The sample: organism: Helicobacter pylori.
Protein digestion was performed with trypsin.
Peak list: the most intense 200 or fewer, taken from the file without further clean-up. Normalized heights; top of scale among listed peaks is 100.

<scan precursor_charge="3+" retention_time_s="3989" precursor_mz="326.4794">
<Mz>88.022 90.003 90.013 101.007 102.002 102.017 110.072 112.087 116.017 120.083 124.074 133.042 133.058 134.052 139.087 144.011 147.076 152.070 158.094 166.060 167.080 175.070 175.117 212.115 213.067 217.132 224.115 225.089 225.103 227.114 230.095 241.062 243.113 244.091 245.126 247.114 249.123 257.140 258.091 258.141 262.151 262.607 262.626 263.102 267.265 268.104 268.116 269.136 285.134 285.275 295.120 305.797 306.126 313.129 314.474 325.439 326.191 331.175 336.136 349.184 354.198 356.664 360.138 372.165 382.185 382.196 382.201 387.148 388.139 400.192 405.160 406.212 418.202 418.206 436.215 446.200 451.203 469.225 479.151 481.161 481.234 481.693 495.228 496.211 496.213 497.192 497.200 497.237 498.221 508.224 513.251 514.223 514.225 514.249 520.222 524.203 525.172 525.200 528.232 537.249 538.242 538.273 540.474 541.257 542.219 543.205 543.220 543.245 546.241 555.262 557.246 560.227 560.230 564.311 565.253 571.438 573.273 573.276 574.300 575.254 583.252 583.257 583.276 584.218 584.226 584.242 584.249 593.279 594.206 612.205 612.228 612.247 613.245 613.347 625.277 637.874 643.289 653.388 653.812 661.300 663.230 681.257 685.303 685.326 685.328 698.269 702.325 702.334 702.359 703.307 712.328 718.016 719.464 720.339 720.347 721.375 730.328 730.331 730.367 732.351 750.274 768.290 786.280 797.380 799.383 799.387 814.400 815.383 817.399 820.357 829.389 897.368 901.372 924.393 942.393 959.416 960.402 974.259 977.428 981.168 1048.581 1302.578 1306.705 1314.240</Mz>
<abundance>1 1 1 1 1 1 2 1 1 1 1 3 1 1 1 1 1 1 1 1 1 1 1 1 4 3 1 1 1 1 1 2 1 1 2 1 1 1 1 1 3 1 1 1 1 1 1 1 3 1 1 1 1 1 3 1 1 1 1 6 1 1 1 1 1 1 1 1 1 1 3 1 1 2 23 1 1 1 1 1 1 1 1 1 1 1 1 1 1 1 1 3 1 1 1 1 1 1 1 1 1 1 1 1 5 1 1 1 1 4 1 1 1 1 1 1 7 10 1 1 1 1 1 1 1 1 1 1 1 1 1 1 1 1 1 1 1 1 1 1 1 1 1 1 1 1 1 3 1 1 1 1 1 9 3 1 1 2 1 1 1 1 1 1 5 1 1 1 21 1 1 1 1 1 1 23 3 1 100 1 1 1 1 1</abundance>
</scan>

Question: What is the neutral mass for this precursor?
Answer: A neutral mass of 976.416 Da follows from (m/z − 1.00728) × 3.

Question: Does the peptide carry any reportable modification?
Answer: Yes. To report: carbamidomethylation on C1.

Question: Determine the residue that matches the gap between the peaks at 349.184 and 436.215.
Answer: gap=87.031; residue=serine (S); residue mass=87.032

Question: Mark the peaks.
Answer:
precursor 977.428
y(4) 436.215
y(7) 817.399
y(6) 720.339
y(5) 573.273
y(3) 349.184
b(4) 542.219
y(7)-H2O 799.383
y(5)-H2O 555.262
a(1) 133.042
y(6)-H2O 702.334
y(2) 262.151
a(4) 514.223
b(3) 405.160
y(2)-NH3 245.126
imm(H) 110.072
y(4)-H2O 418.206
int(PFH) 382.185
b(4)-H2O++ 262.607
imm(F) 120.083
y(1) 175.117
a(2) 230.095
b(3)-H2O 387.148
b(2) 258.091
b(4)-H2O 524.203
b(5)-H2O++ 306.126
y(3)-H2O 331.175
b(6)-H2O 698.269
y(7)-H2O++ 400.192
int(FHS) 372.165
b(4) 13C 543.220
y(1)-NH3 158.094
int(PFHSSS) 643.289
imm(R-NH3) 112.087

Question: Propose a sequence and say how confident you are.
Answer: C(+57.02)PFHSSSR
Confidence in the match: firm

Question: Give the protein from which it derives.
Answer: Catalase (katA, P77872, Helicobacter pylori), residues 361 to 368.

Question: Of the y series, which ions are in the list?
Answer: y1, y2, y3, y4, y5, y6 and y7.

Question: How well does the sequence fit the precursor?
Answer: Taking 326.4801 as the calculated m/z, the error equals -2.2 ppm.